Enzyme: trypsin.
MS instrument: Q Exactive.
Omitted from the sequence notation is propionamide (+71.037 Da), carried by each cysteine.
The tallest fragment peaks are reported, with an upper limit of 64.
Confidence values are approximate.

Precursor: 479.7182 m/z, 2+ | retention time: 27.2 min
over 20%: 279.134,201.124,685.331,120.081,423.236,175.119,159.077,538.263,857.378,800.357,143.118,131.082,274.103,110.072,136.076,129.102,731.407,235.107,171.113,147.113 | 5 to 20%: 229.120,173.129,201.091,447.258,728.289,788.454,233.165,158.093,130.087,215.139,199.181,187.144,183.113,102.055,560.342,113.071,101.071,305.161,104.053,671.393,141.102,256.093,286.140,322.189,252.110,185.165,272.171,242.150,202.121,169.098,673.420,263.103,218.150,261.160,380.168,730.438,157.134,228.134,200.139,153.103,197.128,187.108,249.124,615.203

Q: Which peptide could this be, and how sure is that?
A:
1) TGDFDTFR 0.99

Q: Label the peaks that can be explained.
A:
685.331: y5
120.081: immonium F
423.236: y3
175.119: y1
159.077: b2
538.263: y4
857.378: y7
800.357: y6
131.082: a2
274.103: b3
235.107: internal DF-CO
158.093: y1-NH3
305.161: y2-NH3
256.093: b3-H2O
322.189: y2
263.103: internal DF
249.124: internal TF